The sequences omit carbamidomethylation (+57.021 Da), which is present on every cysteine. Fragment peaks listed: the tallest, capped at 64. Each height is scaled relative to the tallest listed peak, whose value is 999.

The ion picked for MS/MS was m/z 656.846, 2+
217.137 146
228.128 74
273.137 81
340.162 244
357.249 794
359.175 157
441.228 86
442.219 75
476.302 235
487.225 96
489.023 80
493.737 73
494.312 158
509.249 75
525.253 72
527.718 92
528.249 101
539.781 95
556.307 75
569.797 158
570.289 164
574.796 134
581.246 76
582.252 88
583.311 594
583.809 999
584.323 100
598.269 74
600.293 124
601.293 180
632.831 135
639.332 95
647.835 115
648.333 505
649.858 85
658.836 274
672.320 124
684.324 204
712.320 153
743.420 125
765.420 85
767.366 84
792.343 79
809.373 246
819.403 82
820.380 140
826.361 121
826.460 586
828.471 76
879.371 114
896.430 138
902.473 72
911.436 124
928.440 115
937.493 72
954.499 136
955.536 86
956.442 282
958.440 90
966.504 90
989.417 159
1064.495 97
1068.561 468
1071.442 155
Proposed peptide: FPNQGQFHPLK
ID confidence: almost certain
PTMs: none
Formula: C62H89N17O15
Calculated monoisotopic mass: 1311.6724 Da
Share of listed intensity explained: 45%
Backbone bonds with an ion: 7 of 10
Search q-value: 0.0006
Neutral mass: 1311.677 Da
Order not fixed by the main ion series: G5-Q6, P9-K11
Peak assignments:
m/z 357.249: y3
m/z 494.312: y4
m/z 826.460: y7
m/z 954.499: y8
m/z 1068.561: y9
m/z 583.311: y10++
m/z 359.175: b3
m/z 487.225: b4
m/z 672.320: b6
m/z 956.442: b8
m/z 476.302: y4-H2O
m/z 937.493: y8-NH3
m/z 574.796: b10-H2O++
m/z 217.137: a2
m/z 928.440: a8
m/z 647.835: parent-H2O++
m/z 648.333: parent-NH3++
m/z 340.162: internal PNQ

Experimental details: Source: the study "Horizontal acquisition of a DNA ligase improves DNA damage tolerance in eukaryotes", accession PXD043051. The sample was obtained from Adineta vaga. Sample conditions: material: whole animal soluble protein extract. Protease used: trypsin. The measurements were made on timsTOF Pro.